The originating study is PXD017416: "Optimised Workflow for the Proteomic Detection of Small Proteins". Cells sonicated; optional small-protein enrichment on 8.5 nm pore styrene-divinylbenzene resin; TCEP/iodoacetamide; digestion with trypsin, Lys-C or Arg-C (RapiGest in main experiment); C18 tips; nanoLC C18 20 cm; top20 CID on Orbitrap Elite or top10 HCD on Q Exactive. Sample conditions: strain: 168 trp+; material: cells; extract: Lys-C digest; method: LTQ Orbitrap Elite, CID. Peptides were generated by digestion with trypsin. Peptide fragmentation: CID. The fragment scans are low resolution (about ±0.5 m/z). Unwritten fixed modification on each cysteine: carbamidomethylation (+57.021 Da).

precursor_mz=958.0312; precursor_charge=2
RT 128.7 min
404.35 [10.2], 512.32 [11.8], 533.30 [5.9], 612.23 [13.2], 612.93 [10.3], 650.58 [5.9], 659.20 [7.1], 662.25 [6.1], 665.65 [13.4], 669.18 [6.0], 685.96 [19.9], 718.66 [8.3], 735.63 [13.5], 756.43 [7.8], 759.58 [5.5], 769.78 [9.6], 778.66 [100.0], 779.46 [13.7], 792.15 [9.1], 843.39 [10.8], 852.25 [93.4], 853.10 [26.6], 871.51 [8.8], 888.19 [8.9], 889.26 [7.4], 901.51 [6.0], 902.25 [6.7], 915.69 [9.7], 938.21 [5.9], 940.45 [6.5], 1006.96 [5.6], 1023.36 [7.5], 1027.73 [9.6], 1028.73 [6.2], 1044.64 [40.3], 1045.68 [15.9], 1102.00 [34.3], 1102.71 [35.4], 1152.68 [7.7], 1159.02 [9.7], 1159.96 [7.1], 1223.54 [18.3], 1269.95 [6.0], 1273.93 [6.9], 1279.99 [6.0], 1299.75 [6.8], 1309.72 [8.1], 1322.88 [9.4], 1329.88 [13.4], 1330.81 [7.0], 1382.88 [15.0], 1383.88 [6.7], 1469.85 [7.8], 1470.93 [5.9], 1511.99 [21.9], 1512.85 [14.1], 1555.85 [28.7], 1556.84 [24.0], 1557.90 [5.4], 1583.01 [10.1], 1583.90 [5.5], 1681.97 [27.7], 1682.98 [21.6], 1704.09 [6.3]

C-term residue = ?
Lysine, written K.

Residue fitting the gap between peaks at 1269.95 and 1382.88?
For a gap of 112.93, the match is leucine or isoleucine (L/I), with residue mass 113.08.

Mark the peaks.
{"y_4": 404.35, "y_5": 533.30, "y_7": 759.58, "y_8": 915.69, "y_9": 1044.64, "y_12": 1329.88, "y_12++": 665.65, "y_14": 1555.85, "y_14++": 778.66, "y_15++": 852.25, "y_16++": 901.51, "b_7": 756.43, "b_8": 871.51, "b_11": 1269.95, "b_12": 1382.88, "b_13": 1511.99, "b_14": 1583.01, "b_14++": 792.15, "b_15": 1681.97, "y_9-NH3": 1027.73, "y_9-NH3 isotope": 1028.73, "y_9 isotope": 1045.68, "y_12 isotope": 1330.81, "b_12 isotope": 1383.88, "b_13 isotope": 1512.85, "y_14 isotope": 1556.84, "b_14 isotope": 1583.90, "b_15 isotope": 1682.98}

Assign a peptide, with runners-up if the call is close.
IVFPEGLDERILEAVSK - firm

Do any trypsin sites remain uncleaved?
n = 1; after R10.

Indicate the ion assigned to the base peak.
Identity of m/z 778.66: y_14++ - the last 14 residues (PEGLDERILEAVSK), charge 2+.

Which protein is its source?
Phosphate acetyltransferase (pta, P39646), residues 19 to 35.